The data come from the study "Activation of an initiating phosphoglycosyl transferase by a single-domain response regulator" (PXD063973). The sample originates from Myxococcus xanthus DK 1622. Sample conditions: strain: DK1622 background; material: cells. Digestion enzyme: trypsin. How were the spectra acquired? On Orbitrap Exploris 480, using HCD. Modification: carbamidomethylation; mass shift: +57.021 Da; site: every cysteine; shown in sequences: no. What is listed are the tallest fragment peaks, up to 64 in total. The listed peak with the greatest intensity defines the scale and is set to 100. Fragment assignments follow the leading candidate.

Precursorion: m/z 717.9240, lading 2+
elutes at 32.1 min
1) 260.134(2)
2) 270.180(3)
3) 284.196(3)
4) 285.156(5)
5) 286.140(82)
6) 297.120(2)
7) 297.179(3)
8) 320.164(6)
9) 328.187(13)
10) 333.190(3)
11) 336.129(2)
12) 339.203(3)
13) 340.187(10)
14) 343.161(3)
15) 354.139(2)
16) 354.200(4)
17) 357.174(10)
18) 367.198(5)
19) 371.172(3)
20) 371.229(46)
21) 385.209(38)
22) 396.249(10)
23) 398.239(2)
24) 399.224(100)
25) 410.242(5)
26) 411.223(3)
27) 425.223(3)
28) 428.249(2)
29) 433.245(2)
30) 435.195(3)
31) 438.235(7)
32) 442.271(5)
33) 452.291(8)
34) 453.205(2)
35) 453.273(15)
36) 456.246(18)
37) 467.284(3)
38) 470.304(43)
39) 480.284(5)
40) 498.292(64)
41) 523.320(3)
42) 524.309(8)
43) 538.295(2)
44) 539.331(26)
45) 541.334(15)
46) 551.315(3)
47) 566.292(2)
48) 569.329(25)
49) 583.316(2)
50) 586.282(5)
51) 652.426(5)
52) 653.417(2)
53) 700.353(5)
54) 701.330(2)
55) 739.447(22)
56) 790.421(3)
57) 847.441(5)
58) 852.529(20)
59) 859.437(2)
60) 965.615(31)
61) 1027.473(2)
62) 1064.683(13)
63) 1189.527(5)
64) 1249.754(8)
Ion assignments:
354.139  b4-NH3+
371.172  b4+
442.271  y4+
453.205  b5-NH3+
539.331  y5+
566.292  b6-NH3+
583.316  b6+
652.426  y6+
739.447  y7+
852.529  y8+
965.615  y9+
1064.683  y10+
1249.754  y12+
First choice: GQGQVLLSLPGPLR, high
Mods: none; Formula: C64H111N19O18; Theoretical neutral mass: 1433.8354 Da; Intensity explained: 19%; Bond coverage: 8 of 13; Protein: TPR domain protein (MXAN_4627, Q1D3I0); Species: Myxococcus xanthus; Measured neutral mass: 1433.833 Da; Order not shown by the fragments: G1-Q2, G3-Q4, G11-R14